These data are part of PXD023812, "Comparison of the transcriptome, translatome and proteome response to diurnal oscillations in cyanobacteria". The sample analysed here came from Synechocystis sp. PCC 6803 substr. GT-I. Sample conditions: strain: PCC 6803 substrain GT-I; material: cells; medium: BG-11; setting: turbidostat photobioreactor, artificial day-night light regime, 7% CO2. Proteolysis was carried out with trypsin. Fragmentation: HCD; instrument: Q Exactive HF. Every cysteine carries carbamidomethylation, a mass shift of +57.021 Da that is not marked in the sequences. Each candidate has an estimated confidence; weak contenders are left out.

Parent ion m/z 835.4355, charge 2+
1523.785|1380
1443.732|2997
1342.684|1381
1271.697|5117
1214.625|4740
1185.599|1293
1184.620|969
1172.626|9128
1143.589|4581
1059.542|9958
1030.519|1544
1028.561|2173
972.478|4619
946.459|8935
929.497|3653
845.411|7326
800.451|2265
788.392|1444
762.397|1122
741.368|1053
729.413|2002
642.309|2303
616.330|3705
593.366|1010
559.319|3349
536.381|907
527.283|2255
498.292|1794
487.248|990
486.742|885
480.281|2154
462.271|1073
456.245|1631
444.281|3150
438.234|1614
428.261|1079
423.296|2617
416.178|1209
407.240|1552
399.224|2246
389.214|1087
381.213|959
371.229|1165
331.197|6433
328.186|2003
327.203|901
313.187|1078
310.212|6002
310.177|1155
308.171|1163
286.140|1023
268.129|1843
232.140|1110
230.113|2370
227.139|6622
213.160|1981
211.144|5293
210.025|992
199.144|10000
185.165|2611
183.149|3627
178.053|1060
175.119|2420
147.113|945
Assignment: (+26.02)-SLTQADVEAIGDLPSK
Estimated probability: 0.80
Also possible: none in contention
What each peak is: {"147.11": "y1", "183.15": "int LP-CO", "199.14": "a2", "211.14": "int LP", "227.14": "b2", "230.11": "int TQ", "286.14": "int ADV", "310.18": "b3-H2O", "313.19": "y3-H2O", "328.19": "b3", "331.20": "y3", "399.22": "int IGDL", "416.18": "int TQAD", "438.23": "b4-H2O", "444.28": "y4", "456.25": "b4", "527.28": "b5", "616.33": "y6", "642.31": "b6", "729.41": "y7", "800.45": "y8", "929.50": "y9", "1028.56": "y10", "1143.59": "y11", "1214.63": "y12", "1342.68": "y13", "1443.73": "y14"}